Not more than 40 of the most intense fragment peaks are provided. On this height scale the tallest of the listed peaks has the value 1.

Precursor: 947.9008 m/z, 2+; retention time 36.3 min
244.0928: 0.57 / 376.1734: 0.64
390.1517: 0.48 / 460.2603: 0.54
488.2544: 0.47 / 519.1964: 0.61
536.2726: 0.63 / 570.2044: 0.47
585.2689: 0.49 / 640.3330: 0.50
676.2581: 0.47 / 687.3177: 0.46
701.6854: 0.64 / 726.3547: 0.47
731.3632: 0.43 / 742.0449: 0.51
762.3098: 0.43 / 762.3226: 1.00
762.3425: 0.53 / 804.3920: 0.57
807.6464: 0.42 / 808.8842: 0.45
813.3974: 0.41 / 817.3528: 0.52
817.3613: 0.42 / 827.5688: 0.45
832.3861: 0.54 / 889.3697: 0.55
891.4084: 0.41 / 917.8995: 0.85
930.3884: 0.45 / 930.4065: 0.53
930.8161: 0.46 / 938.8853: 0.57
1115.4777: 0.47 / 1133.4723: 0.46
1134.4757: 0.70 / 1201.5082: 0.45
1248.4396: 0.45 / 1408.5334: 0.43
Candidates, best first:
1. TC[+57.0215]LLNETGDEPFQY[+79.9663]K 0.90
Elemental formula: C79H120N19O31PS | Theoretical neutral mass: 1893.7856 Da | Share of listed intensity explained: 24% | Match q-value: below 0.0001 | From protein: Glutamine synthetase (GLUL, P15104) | Organism: Homo sapiens | Observed mass: 1893.787 Da
Ion assignments:
460.2603: a4+
488.2544: b4+
585.2689: b5-NH3+
762.3226: y5+
804.3920: a7+
817.3613: y13++
832.3861: b7+
1115.4777: b10-H2O+
1133.4723: b10+

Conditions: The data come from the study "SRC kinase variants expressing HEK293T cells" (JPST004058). organism=Homo sapiens. Recorded for this sample: strain: HEK293T; material: cell lysate; extract: TiO2 phosphopeptide enrichment. The enzyme used for digestion was trypsin.